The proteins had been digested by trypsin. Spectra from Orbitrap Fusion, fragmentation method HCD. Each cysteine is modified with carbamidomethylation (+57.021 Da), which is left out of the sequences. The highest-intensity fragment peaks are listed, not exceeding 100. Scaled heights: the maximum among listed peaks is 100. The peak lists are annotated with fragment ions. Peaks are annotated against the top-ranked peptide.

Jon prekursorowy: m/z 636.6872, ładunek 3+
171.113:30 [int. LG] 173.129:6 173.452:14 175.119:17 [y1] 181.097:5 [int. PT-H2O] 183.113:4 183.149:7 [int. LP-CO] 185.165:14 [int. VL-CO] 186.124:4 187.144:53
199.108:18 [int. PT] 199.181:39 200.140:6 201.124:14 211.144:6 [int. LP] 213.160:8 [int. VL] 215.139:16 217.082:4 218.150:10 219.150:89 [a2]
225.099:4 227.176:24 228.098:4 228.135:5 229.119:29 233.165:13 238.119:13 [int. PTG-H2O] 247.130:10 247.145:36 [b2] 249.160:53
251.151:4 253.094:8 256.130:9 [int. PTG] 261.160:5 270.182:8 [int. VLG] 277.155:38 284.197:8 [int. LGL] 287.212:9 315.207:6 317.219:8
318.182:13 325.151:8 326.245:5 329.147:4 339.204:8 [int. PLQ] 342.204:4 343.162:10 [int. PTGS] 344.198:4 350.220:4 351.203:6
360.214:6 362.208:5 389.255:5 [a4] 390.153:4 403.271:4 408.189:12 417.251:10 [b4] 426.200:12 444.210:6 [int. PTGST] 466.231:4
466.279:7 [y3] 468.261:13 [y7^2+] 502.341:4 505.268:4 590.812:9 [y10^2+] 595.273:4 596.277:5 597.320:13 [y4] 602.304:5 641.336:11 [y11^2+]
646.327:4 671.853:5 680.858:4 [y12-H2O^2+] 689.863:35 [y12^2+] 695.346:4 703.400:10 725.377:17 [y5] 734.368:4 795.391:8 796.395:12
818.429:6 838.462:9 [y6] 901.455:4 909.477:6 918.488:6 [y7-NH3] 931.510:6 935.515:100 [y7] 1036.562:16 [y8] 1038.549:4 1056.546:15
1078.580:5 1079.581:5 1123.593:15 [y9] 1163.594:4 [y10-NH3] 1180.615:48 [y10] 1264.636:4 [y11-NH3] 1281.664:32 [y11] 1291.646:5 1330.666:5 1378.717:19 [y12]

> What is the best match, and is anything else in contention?
FVLGLPTGSTPLQMYKR
Certainty: almost certain
Probable co-eluting peptide: TIFLTVEDFGK [z=2] - b2 215.139, y3 351.203, b3 362.208, y4 466.231, y5 595.273, y7 795.391